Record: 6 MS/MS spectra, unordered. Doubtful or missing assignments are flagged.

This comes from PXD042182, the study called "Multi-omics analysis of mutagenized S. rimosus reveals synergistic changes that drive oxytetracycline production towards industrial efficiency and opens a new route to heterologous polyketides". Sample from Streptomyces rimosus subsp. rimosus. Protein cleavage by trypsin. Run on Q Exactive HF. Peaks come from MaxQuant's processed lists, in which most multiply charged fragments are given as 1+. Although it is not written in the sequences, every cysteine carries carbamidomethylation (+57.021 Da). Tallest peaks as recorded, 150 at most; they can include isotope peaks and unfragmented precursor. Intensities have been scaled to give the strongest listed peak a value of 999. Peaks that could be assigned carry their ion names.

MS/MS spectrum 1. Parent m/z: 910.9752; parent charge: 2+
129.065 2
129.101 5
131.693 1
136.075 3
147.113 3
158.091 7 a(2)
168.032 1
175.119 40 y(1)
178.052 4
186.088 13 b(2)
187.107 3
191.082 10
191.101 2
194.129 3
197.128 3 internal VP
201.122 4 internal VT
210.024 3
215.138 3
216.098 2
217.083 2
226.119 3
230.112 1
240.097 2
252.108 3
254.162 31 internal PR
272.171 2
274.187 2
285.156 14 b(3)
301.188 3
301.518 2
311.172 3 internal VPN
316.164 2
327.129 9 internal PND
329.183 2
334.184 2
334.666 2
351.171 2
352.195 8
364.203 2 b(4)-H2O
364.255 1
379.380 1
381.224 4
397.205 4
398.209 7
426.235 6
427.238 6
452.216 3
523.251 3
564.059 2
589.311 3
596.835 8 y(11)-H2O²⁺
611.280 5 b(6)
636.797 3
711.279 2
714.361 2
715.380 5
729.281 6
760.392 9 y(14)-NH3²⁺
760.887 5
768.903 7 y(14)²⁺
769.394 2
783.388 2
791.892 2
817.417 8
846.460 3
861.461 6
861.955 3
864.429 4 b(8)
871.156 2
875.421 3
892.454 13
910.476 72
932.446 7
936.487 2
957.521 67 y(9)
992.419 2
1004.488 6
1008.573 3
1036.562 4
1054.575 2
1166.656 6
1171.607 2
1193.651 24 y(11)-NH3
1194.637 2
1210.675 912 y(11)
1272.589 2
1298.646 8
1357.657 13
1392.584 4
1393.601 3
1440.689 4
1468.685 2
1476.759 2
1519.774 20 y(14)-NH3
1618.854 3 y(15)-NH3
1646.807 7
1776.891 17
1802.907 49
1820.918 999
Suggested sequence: NAVPNDPRPPMVTSGLR, 90%
Chemical formula: C77H129N25O24S; Calculated mass: 1819.9363 Da; Share of listed intensity explained: 46%; Bond coverage: 5 of 16; Order not fixed by the main ion series: N1-A2, P4-D6, P7-R8, P9-L16

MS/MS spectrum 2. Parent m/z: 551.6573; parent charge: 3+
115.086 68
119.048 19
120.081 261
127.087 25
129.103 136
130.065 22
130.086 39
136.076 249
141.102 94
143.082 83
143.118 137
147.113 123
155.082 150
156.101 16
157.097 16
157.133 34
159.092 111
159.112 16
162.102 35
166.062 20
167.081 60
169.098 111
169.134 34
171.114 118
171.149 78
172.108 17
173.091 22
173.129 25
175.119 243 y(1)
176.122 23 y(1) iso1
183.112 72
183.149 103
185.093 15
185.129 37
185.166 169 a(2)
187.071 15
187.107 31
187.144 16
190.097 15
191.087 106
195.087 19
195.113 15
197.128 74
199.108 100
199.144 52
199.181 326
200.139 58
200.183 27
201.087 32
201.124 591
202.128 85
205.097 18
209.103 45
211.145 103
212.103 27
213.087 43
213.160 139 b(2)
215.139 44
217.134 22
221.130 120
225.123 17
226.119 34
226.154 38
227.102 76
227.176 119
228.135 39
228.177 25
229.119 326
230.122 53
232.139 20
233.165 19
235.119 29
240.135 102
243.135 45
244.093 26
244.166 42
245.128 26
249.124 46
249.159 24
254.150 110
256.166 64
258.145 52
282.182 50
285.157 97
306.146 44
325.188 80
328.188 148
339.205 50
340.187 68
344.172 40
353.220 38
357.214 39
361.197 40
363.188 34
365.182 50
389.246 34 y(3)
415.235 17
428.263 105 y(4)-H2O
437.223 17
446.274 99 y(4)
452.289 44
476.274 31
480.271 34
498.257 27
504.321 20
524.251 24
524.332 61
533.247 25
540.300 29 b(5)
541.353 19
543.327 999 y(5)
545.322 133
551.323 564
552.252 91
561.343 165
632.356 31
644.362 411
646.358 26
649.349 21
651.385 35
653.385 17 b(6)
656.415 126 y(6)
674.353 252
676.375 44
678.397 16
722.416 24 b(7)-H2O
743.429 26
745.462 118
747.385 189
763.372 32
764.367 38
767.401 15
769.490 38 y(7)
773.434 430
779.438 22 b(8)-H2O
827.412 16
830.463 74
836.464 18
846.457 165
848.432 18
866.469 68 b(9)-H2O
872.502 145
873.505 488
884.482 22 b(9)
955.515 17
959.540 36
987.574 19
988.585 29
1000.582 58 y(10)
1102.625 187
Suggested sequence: IVTPELSGSLLPGITR, 99%
Chemical formula: C74H129N19O23; Calculated mass: 1651.9509 Da; Share of listed intensity explained: 17%; Bond coverage: 9 of 15; Order not fixed by the main ion series: I1-V2, T3-E5, S7-S9, I14-T15

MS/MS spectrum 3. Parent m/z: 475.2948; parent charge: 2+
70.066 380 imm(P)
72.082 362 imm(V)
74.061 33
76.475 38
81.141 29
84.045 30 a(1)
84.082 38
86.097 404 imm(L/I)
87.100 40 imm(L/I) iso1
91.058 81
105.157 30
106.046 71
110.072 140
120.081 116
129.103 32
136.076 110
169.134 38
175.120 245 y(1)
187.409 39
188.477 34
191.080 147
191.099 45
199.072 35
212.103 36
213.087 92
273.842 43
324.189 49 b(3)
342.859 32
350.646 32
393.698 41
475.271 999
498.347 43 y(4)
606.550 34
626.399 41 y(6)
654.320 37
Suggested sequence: (pyro)-QLVGAPLLR, 80%

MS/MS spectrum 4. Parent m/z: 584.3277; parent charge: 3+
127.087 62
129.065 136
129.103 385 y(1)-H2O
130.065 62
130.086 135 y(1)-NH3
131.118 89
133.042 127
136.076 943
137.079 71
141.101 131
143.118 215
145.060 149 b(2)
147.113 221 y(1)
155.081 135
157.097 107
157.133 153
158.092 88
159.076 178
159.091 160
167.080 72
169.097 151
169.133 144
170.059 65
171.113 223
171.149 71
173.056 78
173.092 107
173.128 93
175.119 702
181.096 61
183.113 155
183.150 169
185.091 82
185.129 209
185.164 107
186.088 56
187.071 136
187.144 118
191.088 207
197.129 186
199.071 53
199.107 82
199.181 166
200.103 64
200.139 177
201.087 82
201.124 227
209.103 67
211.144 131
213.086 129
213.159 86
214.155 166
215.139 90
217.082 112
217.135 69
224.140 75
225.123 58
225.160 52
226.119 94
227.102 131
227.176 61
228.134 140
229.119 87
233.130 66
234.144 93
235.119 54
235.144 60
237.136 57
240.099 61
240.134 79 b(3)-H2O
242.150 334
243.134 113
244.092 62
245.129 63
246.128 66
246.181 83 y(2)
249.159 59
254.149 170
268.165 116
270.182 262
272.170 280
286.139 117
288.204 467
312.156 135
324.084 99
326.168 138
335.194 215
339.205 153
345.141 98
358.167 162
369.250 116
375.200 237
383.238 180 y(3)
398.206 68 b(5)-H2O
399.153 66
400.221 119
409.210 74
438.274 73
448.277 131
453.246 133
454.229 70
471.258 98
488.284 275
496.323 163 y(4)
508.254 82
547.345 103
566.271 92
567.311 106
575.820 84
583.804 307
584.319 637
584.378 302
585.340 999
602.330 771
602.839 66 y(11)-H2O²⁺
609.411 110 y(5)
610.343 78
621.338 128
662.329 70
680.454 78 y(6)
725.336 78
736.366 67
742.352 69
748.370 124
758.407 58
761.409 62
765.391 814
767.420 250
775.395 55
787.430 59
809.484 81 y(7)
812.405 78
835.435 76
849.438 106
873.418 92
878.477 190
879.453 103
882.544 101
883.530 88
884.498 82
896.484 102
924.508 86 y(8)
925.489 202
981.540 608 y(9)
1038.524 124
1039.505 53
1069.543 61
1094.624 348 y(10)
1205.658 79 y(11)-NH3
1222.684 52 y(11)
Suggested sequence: SGLSALQLGDEAILHVK, 90%
Chemical formula: C77H131N21O25; Calculated mass: 1749.9625 Da; Share of listed intensity explained: 13%; Bond coverage: 12 of 16; Order not fixed by the main ion series: S1-G2, L3-L6

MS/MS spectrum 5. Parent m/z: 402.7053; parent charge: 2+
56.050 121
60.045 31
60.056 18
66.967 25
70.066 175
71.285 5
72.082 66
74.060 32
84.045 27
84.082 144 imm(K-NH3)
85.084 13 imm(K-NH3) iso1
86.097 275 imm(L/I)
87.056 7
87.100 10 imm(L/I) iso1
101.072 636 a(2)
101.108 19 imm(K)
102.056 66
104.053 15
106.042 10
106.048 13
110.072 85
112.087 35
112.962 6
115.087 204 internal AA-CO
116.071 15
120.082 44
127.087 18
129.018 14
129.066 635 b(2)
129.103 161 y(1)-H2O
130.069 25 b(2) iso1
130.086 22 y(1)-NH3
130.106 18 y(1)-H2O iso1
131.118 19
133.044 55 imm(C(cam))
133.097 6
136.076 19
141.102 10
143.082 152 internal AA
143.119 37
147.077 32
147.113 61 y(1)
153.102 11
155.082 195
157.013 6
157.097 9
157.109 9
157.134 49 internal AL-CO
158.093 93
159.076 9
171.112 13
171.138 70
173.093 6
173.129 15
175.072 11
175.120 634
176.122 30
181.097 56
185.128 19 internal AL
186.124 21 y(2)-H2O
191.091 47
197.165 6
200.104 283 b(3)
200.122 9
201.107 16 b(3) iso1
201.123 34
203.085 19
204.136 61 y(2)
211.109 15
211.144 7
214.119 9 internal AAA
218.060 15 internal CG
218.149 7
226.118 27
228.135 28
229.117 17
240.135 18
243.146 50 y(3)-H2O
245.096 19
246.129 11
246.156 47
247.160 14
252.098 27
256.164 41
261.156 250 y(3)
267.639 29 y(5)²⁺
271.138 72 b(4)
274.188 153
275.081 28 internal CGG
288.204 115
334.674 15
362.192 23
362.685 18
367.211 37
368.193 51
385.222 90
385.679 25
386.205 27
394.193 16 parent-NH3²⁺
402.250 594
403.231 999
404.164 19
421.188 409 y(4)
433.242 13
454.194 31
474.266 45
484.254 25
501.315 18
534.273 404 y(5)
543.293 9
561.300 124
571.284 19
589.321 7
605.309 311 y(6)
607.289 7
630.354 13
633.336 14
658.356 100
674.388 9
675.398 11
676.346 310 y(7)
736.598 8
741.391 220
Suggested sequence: GAAALCGGK, 99%
Chemical formula: C32H57N11O11S; Calculated mass: 803.3960 Da; Share of listed intensity explained: 47%; Bond coverage: 7 of 8; Order not fixed by the main ion series: G1-A2

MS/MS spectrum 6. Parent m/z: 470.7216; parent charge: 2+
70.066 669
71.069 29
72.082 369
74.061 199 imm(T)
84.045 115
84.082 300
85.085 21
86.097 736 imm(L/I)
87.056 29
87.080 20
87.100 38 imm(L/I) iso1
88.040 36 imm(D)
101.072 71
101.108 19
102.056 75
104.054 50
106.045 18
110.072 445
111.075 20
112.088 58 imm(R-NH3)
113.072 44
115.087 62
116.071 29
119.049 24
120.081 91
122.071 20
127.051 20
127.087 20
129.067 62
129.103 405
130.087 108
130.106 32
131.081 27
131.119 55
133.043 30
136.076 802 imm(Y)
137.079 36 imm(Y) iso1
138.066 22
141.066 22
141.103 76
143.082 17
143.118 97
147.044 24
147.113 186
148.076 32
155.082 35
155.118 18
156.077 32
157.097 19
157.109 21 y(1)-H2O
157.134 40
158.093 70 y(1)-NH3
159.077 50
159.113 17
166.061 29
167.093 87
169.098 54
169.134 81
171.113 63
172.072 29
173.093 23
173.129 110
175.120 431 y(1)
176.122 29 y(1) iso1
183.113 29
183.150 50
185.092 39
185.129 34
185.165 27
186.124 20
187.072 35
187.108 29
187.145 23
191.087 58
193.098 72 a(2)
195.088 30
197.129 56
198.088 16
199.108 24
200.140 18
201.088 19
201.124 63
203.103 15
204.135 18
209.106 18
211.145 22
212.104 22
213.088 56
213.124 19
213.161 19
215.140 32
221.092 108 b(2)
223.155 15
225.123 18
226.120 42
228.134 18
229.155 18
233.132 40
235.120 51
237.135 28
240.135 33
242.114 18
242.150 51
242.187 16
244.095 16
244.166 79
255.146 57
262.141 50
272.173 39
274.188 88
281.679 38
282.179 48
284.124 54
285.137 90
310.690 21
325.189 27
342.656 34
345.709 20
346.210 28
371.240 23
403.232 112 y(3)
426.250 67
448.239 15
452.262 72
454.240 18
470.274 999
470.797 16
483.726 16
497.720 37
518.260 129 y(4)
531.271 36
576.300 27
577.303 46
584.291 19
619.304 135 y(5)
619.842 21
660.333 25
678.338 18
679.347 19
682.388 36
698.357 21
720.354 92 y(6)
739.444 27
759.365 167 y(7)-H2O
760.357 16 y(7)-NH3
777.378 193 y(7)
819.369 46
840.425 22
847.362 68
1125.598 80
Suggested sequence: YGTTDLDR, 99%
Chemical formula: C39H61N11O16; Calculated mass: 939.4298 Da; Share of listed intensity explained: 30%; Bond coverage: 6 of 7; Order not fixed by the main ion series: L6-D7